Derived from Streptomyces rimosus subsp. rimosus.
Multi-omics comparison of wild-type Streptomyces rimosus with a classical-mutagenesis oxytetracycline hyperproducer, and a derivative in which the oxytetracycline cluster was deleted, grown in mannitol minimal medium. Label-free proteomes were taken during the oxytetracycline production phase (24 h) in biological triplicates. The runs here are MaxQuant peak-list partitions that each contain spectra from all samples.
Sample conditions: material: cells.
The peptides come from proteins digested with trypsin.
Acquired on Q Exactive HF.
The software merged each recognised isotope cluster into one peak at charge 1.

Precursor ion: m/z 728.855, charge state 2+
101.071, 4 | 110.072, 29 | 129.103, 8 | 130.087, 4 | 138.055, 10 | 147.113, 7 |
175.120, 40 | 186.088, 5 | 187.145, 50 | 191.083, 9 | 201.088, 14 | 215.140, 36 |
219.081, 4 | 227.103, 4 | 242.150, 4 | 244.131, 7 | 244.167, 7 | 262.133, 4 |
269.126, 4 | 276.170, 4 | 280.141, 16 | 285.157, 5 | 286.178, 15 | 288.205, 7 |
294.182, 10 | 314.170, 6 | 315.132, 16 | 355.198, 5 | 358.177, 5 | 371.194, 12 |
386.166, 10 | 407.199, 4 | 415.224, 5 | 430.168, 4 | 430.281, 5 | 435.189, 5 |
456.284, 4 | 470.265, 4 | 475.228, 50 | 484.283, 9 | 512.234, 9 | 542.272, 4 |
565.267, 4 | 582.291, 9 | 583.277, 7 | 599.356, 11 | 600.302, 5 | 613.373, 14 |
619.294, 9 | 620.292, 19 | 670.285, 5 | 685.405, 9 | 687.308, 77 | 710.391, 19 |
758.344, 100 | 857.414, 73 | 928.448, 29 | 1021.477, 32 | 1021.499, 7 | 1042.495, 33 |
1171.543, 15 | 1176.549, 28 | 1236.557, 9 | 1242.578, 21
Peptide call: TLAENAVAPDGQDR - 99%
Chemical formula: C59H97N19O24 | Monoisotopic mass: 1455.6954 Da | Intensity explained: 65% | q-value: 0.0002 | Organism: Streptomyces rimosus | Precursor neutral mass: 1455.695 Da
Ions assigned: immonium Q (101.071), y1 (175.120), int(NA) (186.088), a2 (187.145), int(AE) (201.088), b2 (215.140), int(AVA) (242.150), int(NAV) (285.157), b3 (286.178), int(LAE) (314.170), int(AEN) (315.132), int(AENA) (386.166), b4 (415.224), y4 (475.228), b5-NH3 (512.234), b6-H2O (582.291), b6-NH3 (583.277), b6 (600.302), y6-NH3 (670.285), y6 (687.308), y7 (758.344), y8 (857.414), y9 (928.448), b11-H2O (1021.499), y10 (1042.495), y11 (1171.543), y12 (1242.578)